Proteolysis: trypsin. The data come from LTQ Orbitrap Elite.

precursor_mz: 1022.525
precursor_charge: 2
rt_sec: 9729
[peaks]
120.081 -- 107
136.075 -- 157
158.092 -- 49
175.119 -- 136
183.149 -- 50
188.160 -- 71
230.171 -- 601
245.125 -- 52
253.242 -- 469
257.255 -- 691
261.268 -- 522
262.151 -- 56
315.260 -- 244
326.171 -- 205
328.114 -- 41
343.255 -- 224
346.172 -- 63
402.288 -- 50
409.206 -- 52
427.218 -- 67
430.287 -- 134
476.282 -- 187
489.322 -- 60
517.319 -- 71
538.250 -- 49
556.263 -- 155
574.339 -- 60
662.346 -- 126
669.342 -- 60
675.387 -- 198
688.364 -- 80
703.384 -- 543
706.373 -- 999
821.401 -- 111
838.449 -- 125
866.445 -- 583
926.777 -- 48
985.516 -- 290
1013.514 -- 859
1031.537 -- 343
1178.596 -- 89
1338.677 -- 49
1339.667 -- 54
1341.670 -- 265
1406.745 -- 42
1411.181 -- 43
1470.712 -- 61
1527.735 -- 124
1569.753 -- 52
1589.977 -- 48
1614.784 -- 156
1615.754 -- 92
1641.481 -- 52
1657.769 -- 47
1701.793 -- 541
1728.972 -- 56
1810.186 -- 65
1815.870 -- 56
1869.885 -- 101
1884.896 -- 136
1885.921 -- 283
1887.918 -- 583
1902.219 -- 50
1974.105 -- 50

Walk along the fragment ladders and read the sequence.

Neutral mass 2043.035 Da (precursor m/z 1022.525, 2+).

For the y series, read from the C-terminus and start from water plus a proton (19.018):
y1 175.119: +156.101 = R
y2 262.151: +87.032 = S
y4 476.282: +214.131 = perhaps L/I + T (order unknown)
y6 706.373: +230.091 = perhaps E + T, or M + V (order unknown)
y7 821.401: +115.028 = D
y9 1031.537: +210.136 = perhaps L/I + P (order unknown)
y10 1178.596: +147.059 = F
y11 1341.670: +163.074 = Y
y12 1470.712: +129.042 = E
y13 1527.735: +57.023 = G
y15 1701.793: +174.058 = a gap consistent with S + S
Between the last y ion and the whole peptide (MH+): 342.25 = L/I with the terminal +229.16

Reading from the N-terminal end, the b series starts at a proton (1.007):
b1 343.255: +342.248 = L/I with the terminal +229.16
b2 430.287: +87.032 = S
b3 517.319: +87.032 = S
b4 574.339: +57.020 = G
b5 703.384: +129.045 = E
b6 866.445: +163.061 = Y
b7 1013.514: +147.069 = F
b 1338.677: +325.163 = unidentified residues

Result: (+229.16)-LSSGEYF(210.136 Da)D(230.091 Da)(214.131 Da)SR, incomplete where a mass is shown. Any L could be I.

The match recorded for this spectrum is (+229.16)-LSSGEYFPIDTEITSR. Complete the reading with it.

PI weighs 210.137, for the gap of 210.136.
TE weighs 230.090, for the gap of 230.091.
IT weighs 214.132, for the gap of 214.131.
Calculated mass 2043.036 Da; observed 2043.035 Da.

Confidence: high
Peak annotations: 706.373: y6, 1013.514: b7, 230.171: cleaved tag, 866.445: b6, 703.384: b5, 1701.793: y15, 1031.537: y9, 985.516: a7, 1341.670: y11, 315.260: a1, 343.255: b1, 326.171: internal-PID, 675.387: a5, 476.282: y4, 136.075: Imm-Y, 556.263: internal-PIDTE, 175.119: y1, 430.287: b2, 838.449: a6, 1527.735: y13, 821.401: y7, 120.081: Imm-F, 1178.596: y10, 688.364: y6-H2O, 517.319: b3, 427.218: internal-PIDT, 346.172: y3-NH3, 1470.712: y12, 489.322: a3, 669.342: internal-PIDTEI, 574.339: b4, 262.151: y2, 245.125: y2-NH3, 402.288: a2, 158.092: y1-NH3, 1338.677: b10